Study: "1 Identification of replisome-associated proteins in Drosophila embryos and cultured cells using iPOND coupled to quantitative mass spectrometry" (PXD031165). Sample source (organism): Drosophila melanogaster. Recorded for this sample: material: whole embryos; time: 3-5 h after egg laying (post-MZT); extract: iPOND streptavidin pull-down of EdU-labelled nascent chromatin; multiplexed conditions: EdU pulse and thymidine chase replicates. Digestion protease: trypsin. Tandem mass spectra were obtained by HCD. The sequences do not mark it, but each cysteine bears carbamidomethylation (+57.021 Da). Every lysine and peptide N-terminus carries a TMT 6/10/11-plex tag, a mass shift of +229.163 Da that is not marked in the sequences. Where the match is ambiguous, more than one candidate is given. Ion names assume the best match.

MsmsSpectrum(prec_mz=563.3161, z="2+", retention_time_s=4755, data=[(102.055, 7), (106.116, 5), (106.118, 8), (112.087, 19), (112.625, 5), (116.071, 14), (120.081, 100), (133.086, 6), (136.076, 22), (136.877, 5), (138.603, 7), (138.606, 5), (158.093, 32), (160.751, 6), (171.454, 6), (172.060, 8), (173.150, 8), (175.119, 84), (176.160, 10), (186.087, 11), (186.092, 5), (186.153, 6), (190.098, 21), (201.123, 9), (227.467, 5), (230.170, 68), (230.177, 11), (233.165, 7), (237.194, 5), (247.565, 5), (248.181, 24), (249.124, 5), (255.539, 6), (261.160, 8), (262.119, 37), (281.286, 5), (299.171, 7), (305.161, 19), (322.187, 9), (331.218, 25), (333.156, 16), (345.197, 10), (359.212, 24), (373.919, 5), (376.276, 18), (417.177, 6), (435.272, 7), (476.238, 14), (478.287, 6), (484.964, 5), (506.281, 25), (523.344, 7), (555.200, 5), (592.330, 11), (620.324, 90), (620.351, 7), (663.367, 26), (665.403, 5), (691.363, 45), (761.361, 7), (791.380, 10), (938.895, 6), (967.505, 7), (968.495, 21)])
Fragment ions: imm E = 102.055, imm R-17 = 112.087, imm F = 120.081, y(1)-17 = 158.093, y(1) = 175.119, internal NA = 186.087, whole tag = 230.170, internal IF-28 = 233.165, internal IF = 261.160, internal FN = 262.119, internal NAI = 299.171, y(2)-17 = 305.161, y(2) = 322.187, a(1) = 331.218, internal FNA = 333.156, b(1) = 359.212, y(3) = 435.272, a(2) = 478.287, b(2) = 506.281, a(3) = 592.330, b(3) = 620.324, y(5) = 620.351, a(4) = 663.367, b(4) = 691.363
Assignment: EFNAIFR [firm, 99%]
PTMs: only the fixed ones | Mass error: -0.4 ppm | Matched intensity: 66% | Bond coverage: 6 of 6 | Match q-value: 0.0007 | Protein: Vesicle-fusing ATPase 2 (Nsf2, P54351) | Location: 231-237 | Observed mass: 1124.618 Da